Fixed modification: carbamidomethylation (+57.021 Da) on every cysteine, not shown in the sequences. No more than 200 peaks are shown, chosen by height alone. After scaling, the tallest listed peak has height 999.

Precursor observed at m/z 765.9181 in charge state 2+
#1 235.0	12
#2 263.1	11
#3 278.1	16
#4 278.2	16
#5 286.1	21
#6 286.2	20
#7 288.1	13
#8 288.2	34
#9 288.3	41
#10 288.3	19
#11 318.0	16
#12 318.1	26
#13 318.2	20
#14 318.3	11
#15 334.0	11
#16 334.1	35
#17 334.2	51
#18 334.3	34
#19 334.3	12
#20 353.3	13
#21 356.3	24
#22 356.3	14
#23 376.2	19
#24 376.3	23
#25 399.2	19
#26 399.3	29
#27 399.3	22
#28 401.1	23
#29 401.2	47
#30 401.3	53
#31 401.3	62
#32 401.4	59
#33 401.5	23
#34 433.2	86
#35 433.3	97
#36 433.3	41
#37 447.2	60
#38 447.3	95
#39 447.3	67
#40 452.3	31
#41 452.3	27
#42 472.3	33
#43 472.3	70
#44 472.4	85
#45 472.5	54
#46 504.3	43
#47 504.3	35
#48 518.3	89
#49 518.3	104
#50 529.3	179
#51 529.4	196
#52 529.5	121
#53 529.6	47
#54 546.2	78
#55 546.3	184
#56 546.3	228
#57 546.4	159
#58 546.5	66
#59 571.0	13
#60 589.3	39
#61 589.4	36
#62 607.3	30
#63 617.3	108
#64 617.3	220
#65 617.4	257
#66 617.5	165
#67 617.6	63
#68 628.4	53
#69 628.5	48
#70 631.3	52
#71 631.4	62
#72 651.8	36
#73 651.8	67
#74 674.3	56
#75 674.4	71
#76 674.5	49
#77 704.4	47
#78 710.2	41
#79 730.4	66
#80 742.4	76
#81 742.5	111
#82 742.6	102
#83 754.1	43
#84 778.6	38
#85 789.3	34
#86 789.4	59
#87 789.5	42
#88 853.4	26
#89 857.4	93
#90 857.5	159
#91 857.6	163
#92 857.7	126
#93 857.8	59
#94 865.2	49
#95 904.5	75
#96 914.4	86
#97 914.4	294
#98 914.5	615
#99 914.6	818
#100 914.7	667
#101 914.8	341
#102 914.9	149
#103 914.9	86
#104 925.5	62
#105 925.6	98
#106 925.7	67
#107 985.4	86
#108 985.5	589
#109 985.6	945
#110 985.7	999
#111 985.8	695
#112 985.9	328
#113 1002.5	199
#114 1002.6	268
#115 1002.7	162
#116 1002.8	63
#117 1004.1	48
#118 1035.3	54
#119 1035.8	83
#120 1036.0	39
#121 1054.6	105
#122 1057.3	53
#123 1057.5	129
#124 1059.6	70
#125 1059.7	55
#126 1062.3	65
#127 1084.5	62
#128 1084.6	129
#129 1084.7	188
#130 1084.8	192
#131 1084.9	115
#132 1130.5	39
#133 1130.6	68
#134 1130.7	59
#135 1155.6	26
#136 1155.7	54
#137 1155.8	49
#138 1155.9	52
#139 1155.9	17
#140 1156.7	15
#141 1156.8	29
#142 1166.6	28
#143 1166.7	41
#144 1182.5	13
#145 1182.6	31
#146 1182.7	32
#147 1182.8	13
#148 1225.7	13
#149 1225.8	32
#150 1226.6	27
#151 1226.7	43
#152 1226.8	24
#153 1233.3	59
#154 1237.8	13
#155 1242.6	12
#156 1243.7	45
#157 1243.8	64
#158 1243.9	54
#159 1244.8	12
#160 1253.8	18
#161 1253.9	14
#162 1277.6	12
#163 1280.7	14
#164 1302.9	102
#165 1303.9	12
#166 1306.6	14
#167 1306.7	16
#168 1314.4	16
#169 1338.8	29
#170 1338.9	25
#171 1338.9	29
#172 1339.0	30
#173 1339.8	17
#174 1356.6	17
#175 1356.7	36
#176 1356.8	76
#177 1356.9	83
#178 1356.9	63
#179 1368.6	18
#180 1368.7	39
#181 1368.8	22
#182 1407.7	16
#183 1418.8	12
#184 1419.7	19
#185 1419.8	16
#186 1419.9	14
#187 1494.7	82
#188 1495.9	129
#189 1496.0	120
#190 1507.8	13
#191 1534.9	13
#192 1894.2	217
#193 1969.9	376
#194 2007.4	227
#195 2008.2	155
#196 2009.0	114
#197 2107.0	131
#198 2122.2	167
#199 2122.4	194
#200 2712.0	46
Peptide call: LDFAVAGDNVGALLR (confidence 99%)
Modifications: none | Molecular formula: C68H111N19O21 | Theoretical neutral mass: 1529.8202 Da | Intensity explained: 24% | Bonds covered: 13 of 14 | Observed mass: 1529.822 Da | Peptide ends: one end was not made by the enzyme
Peak annotations:
| m/z | ion |
|---|---|
| 288.3 | y2+ |
| 376.3 | b3+ |
| 401.3 | y3+ |
| 447.3 | b4+ |
| 472.4 | y4+ |
| 518.3 | a5+ |
| 529.4 | y5+ |
| 546.3 | b5+ |
| 589.3 | a6+ |
| 617.4 | b6+ |
| 628.4 | y6+ |
| 674.4 | b7+ |
| 742.5 | y7+ |
| 789.4 | b8+ |
| 857.6 | y8+ |
| 914.6 | y9+ |
| 985.7 | y10+ |
| 1002.6 | b10+ |
| 1059.6 | b11+ |
| 1084.8 | y11+ |
| 1130.6 | b12+ |
| 1155.7 | y12+ |
| 1225.8 | b13-H2O+ |
| 1226.7 | b13-NH3+ |
| 1243.8 | b13+ |
| 1302.9 | y13+ |
| 1303.9 | y13+ iso1 |
| 1338.8 | b14-H2O+ |
| 1356.9 | b14+ |

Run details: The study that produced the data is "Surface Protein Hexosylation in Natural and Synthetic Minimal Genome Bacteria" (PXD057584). Species in the dataset: Mycoplasmoides genitalium G37 and Mycoplasma mycoides subsp. capri str. GM12. Experimental condition: strain: JCVI-Syn3A; material: membrane-enriched cell fraction; genotype: synthetic minimal genome; medium: SP4 medium with 3 mg/mL maltose; time: stationary phase; extract: trypsin/Lys-C digest, C18 cleanup. The proteins had been digested by trypsin. The instrument used was LTQ Orbitrap Velos Pro. Low-resolution MS/MS; allow 0.5 m/z on fragment masses.